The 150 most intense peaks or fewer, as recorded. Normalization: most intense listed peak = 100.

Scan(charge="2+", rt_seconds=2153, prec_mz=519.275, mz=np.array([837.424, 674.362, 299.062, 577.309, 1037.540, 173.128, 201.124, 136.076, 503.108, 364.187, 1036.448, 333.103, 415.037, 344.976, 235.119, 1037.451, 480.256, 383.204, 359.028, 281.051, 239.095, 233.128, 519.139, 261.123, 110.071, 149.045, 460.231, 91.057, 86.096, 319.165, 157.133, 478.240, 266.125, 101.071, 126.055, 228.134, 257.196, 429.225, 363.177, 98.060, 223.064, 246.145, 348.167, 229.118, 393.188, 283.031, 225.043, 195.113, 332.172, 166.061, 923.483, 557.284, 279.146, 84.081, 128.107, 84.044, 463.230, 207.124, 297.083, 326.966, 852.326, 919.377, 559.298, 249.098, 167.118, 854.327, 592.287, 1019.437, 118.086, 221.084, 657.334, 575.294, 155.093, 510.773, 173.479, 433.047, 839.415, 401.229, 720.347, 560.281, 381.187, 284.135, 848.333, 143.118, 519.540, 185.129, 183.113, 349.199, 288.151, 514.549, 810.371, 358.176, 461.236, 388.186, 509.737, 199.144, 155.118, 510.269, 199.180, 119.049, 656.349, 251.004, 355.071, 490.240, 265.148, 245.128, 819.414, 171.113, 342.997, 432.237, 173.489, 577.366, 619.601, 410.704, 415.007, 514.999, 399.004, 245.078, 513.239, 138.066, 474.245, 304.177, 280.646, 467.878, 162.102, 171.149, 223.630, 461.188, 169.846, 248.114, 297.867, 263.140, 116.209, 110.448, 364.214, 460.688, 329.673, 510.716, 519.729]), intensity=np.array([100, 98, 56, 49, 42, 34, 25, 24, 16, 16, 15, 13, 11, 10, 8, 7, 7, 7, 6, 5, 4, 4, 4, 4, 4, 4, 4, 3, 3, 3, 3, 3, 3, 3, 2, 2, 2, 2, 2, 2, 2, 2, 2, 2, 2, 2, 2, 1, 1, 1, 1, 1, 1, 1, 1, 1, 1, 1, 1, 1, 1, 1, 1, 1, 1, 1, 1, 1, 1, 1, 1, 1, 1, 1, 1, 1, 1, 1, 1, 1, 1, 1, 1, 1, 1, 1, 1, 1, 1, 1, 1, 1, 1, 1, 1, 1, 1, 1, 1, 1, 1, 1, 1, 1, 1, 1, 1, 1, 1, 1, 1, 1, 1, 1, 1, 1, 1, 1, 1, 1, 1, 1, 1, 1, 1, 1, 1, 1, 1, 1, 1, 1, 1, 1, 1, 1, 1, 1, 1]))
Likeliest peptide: TVYPPPHQV
ID confidence: firm, 99%
Lower-ranked matches: none
Modifications: none
Theoretical neutral mass: 1036.5342 Da
Intensity explained: 67%
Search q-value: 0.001
Protein: Uracil-DNA glycosylase (UNG, P13051)
Residues: 126-134
Species: Homo sapiens
Order not shown by the fragments: T1-V2
Peak assignments: 118.086 is y1, 246.145 is y2, 383.204 is y3, 480.256 is y4, 577.309 is y5, 674.362 is y6, 837.424 is y7, 201.124 is b2, 364.187 is b3, 228.134 is y2-H2O, 229.118 is y2-NH3, 463.230 is y4-NH3, 560.281 is y5-NH3, 280.646 is y5-NH3^2, 657.334 is y6-NH3, 410.704 is y7-NH3^2, 183.113 is b2-H2O, 173.128 is a2, 510.269 is parent-H2O^2, 1037.540 is parent, 167.118 is int PP-CO, 195.113 is int PP, 207.124 is int PH-CO, 233.128 is int YP-CO, 235.119 is int PH, 261.123 is int YP, 263.140 is int VY, 266.125 is int HQ, 332.172 is int PPH, 358.176 is int YPP, 363.177 is int PHQ, 429.225 is int PPPH, 460.231 is int PPHQ, 557.284 is int PPPHQ, 84.044 is imm Q-NH3, 101.071 is imm Q, 110.071 is imm H, 136.076 is imm Y, 461.236 is int PPHQ M+1

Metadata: Species sampled: Homo sapiens. Sample conditions: run type: fraction series; strain: SK-N-MC expressing HLA-A*02:01; material: cells; health: Ewing sarcoma; treatment: untreated; extract: HLA class I peptides (bb7.2 immunoprecipitation); fraction: 2. Take into account that no protease digestion was applied to these peptides. The mass spectrometer used for acquisition was Orbitrap Fusion.